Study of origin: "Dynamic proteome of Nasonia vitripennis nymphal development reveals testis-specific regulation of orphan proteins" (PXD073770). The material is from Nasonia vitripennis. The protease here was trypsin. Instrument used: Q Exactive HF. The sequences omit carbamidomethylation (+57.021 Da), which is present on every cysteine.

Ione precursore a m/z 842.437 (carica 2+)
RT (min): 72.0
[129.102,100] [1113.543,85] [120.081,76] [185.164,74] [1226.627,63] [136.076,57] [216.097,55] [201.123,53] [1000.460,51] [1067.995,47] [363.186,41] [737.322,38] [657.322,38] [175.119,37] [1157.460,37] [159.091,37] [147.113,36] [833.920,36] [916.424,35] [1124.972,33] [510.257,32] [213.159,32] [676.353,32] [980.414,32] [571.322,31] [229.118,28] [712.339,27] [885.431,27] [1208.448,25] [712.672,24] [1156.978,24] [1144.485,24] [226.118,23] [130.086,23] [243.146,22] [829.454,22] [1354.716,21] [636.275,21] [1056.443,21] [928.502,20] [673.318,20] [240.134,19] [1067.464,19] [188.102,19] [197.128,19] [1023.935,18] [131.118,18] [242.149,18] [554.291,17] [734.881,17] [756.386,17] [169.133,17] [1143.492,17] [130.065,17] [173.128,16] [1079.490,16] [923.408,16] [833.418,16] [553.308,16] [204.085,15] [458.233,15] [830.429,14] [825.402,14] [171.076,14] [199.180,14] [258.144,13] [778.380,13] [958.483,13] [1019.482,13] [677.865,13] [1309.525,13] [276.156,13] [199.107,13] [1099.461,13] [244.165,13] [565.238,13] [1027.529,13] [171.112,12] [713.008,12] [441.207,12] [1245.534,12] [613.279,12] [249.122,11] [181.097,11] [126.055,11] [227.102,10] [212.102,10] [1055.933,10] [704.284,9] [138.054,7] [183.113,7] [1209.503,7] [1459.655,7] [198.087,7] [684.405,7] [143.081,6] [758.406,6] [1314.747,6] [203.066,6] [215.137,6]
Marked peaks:
147.113  y1+
276.156  y2+
363.186  y3+
510.257  y4+
657.322  y5+
756.386  y6+
885.431  y7+
1000.460  y8+
1113.543  y9+
1226.627  y10+
1354.716  y11+
677.865  y11++
734.881  y12++
216.097  b2+
458.233  b4+
571.322  b5+
684.405  b6+
1027.529  b9+
129.102  y1-H2O+
130.086  y1-NH3+
258.144  y2-H2O+
198.087  b2-H2O+
441.207  b4-NH3+
553.308  b5-H2O+
554.291  b5-NH3+
188.102  a2+
833.418  precursor-H2O++
833.920  precursor-NH3++
120.081  immonium F
Best hit: NTNKLLDEVFFSEK (prob. 99%)
Formula: C76H118N18O25; Monoisotopic mass: 1682.8516 Da; Share of listed intensity explained: 39%; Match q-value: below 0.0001; Source protein: Proteasome subunit alpha type (A0A7M7QWT6); Residues: 51-64; Protein's organism: Nasonia vitripennis; Observed mass: 1682.859 Da; Order taken from the database: N1-T2